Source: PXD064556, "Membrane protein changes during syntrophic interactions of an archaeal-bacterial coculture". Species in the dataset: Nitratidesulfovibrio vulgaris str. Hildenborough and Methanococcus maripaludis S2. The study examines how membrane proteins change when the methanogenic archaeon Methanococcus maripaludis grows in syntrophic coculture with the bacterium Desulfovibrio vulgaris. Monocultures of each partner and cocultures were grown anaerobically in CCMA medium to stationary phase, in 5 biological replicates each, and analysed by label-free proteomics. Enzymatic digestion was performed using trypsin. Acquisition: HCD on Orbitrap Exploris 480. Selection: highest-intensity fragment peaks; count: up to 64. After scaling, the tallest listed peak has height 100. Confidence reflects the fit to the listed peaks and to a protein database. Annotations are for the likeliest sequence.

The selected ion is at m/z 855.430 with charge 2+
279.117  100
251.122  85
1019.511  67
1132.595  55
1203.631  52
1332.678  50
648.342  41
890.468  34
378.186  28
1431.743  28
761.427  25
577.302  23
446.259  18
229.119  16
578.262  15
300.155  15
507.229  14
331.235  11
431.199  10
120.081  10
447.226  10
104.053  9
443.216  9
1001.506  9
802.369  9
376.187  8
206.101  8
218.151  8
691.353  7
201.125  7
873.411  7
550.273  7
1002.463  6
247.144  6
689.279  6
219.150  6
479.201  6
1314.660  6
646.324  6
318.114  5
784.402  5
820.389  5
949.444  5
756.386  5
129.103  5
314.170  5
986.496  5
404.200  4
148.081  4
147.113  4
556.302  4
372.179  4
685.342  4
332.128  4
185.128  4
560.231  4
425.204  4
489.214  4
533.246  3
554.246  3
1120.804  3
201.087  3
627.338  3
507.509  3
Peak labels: 147.113 (y1) | 218.151 (y2) | 331.235 (y3) | 446.259 (y4) | 577.302 (y5) | 648.342 (y6) | 761.427 (y7) | 890.468 (y8) | 1019.511 (y9) | 1132.595 (y10) | 1203.631 (y11) | 1332.678 (y12) | 1431.743 (y13) | 279.117 (b2) | 378.186 (b3) | 507.229 (b4) | 578.262 (b5) | 691.353 (b6) | 820.389 (b7) | 949.444 (b8) | 129.103 (y1-18) | 201.125 (y2-17) | 1001.506 (y9-18) | 1314.660 (y12-18) | 489.214 (b4-18) | 251.122 (a2) | 550.273 (a5) | 185.128 (int(AL)) | 201.087 (int(EA)) | 219.150 (int(FV-28)) | 229.119 (int(VE)) | 247.144 (int(FV)) | 300.155 (int(VEA)) | 314.170 (int(EAL)) | 318.114 (int(AMD)) | 372.179 (int(LEE)) | 376.187 (int(FVE)) | 431.199 (int(IAMD)) | 443.216 (int(EALE)) | 447.226 (int(FVEA)) | 104.053 (imm(M)) | 120.081 (imm(F))
Best candidate: MFVEALEEIAMDIAK (confident)
PTMs: none
Elemental formula: C76H124N16O24S2
Calculated mass: 1708.8416 Da
Explained intensity: 89%
Backbone bonds with an ion: 13 of 14
Protein match: Archaeal histone A (HMmA, Q6M085)
Location: 28-42
Neutral mass: 1708.845 Da
Order taken from the database: M1-F2